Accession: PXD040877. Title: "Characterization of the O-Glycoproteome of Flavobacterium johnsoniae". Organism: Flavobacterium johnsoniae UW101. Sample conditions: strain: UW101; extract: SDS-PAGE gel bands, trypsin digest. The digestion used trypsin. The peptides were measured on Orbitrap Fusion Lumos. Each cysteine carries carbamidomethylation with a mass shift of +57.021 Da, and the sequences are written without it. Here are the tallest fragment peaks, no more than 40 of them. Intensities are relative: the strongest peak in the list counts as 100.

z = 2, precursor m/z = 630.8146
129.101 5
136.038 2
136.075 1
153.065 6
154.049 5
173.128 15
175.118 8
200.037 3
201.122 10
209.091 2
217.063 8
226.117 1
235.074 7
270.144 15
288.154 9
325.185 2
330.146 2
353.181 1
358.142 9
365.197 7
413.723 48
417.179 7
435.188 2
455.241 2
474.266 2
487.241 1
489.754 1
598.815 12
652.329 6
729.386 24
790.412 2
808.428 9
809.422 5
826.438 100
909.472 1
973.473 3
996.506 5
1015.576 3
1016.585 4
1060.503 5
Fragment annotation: 173.128 = a2, 175.118 = y1, 201.122 = b2, 217.063 = internal-SM(ox)-H2O, 235.074 = internal-SM(ox), 270.144 = b3-H2O, 288.154 = b3, 353.181 = internal-PPGT, 365.197 = y7++, 413.723 = y8++, 417.179 = b4-H2O, 435.188 = b4, 455.241 = y9-CH4SO++, 474.266 = y4, 487.241 = y9++, 598.815 = parent-CH4SO++, 729.386 = y7, 808.428 = y8-H2O, 826.438 = y8, 909.472 = y9-CH4SO, 973.473 = y9, 996.506 = y10-CH4SO, 1060.503 = y10
Call: SLSM(ox)PPGTALDR (prob. 99%)
Calculated monoisotopic mass: 1259.6180 Da | Bonds covered: 6 of 11 | Organism: Flavobacterium johnsoniae | Stretches of unproven order: S1-L2, P6-T8, A9-D11